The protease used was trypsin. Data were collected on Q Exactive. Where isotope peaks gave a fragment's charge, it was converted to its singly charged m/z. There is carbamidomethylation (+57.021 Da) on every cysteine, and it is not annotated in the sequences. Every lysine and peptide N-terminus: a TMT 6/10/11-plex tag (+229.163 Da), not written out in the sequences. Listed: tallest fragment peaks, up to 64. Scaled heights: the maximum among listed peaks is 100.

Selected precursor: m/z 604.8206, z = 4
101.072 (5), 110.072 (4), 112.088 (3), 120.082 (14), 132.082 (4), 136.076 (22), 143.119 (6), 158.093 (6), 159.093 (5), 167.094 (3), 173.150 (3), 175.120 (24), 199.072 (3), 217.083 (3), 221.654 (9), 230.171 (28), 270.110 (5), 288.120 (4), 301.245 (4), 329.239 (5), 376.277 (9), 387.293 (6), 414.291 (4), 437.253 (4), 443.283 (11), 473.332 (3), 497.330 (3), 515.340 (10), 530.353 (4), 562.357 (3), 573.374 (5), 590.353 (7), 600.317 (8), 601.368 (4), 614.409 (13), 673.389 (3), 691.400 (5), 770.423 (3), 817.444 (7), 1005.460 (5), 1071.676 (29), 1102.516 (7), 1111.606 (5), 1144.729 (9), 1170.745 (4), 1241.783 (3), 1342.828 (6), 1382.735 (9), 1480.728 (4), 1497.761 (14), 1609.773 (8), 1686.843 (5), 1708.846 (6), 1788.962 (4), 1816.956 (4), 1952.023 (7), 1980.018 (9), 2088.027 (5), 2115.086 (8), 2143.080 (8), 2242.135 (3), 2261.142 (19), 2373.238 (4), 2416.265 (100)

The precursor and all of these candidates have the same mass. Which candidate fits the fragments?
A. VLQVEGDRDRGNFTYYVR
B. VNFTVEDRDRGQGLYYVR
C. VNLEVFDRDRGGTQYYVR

B
Matched b and y ions by option: 9 for A, 16 for B and 10 for C.

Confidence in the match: high
Fragment matches: immonium Q 101.072; immonium R-NH3 112.088; immonium F 120.082; immonium Y 136.076; y1-NH3 158.093; y1 175.120; intact tag 230.171; a1 301.245; b1 329.239; y3 437.253; b2 443.283; a3 562.357; b3 590.353; y4 600.317; b4-H2O 673.389; b4 691.400; y6 770.423; y9 1111.606; y11 1382.735; y12-NH3 1480.728; y12 1497.761; y13-NH3 1609.773; b13-NH3 1686.843; y14-NH3 1708.846; a14 1788.962; b14 1816.956; a15 1952.023; b15 1980.018; y17 2088.027; a16 2115.086; b16 2143.080; b17 2242.135; p 2416.265